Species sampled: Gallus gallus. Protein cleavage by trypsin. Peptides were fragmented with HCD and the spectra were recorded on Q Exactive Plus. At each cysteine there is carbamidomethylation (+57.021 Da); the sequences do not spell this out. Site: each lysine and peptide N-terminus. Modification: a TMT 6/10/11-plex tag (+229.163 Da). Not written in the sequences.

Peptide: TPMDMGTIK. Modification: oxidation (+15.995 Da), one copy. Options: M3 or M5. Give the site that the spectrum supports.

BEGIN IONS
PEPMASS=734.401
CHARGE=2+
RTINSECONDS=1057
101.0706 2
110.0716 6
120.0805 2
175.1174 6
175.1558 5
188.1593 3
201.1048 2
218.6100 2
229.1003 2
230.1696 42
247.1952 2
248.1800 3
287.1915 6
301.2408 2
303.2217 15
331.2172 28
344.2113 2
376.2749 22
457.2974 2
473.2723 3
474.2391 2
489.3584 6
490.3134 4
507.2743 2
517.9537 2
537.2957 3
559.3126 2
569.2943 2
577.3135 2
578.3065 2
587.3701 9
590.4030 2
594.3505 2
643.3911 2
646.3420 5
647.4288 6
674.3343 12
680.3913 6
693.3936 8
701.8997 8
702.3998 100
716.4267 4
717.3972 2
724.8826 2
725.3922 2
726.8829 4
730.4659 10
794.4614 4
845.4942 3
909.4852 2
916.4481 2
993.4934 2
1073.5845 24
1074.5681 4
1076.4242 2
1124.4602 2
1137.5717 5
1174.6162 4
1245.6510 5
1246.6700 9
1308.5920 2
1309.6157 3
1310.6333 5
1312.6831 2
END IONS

On the basis of b4 at 674.3343, y5 at 794.4614 and y6 at 909.4852, the site that fits is M5, not M3. It is on M5, making the peptide TPMDM[Oxidation]GTIK.

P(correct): 0.99
Fragment ions:
  702.40 p-CH4SO²⁺
  230.17 cleaved tag
  331.22 b1
  1073.58 y8-CH4SO
  376.27 y1
  303.22 a1
  674.33 b4
  730.47 y5-CH4SO
  489.36 y2
  647.43 y4
  1137.57 y8
  646.34 a4
  794.46 y5
  537.30 y8-CH4SO²⁺
  845.49 y6-CH4SO
  725.39 p-H2O²⁺
  569.29 y8²⁺
  590.40 y3
  909.49 y6
  559.31 b3